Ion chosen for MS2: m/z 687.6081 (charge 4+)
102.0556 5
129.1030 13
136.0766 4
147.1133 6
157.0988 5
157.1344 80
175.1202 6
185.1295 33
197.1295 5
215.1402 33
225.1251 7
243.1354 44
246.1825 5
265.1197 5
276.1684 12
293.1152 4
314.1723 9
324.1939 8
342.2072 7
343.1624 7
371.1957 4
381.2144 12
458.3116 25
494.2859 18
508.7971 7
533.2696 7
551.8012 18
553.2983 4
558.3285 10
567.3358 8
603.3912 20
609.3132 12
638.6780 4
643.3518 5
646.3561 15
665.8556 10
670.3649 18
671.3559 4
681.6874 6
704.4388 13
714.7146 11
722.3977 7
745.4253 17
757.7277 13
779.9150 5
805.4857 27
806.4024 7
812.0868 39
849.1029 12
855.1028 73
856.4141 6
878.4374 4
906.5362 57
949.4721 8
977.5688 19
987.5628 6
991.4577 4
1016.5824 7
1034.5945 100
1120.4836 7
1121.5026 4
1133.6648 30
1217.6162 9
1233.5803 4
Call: AIEYEVERQADILDDGGKVIQETR
Confidence in the match: high
Modified residues: none
Bond coverage: 17 of 23
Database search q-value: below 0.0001
Neutral mass: 2746.403 Da
Assigned peaks:
- 175.1202: y1
- 276.1684: y2
- 533.2696: y4
- 646.3561: y5
- 745.4253: y6
- 987.5628: y9
- 494.2859: y9++
- 551.8012: y10++
- 1217.6162: y11
- 609.3132: y11++
- 665.8556: y12++
- 722.3977: y13++
- 779.9150: y14++
- 638.6780: y17+++
- 681.6874: y18+++
- 714.7146: y19+++
- 757.7277: y20+++
- 812.0868: y21+++
- 855.1028: y22+++
- 185.1295: b2
- 314.1723: b3
- 157.1344: a2
- 265.1197: EY-CO internal
- 293.1152: EY internal
- 371.1957: IQE internal
- 102.0556: immonium E
- 136.0766: immonium Y
Further peaks fit a co-eluting peptide: ELVGATTTPFIVK (2+, m/z 688.40): y1 147.1133, b2 243.1354, y2 246.1825, b3 342.2072, y5 603.3912, y6 704.4388, y7 805.4857, y8 906.5362, y9 977.5688, y10 1034.5945, y11 1133.6648

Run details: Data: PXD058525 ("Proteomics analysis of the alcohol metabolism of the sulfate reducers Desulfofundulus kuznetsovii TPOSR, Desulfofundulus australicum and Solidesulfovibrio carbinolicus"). Enzymatic digestion was performed using trypsin. Fragment spectra were generated by HCD and measured on Orbitrap Exploris 480.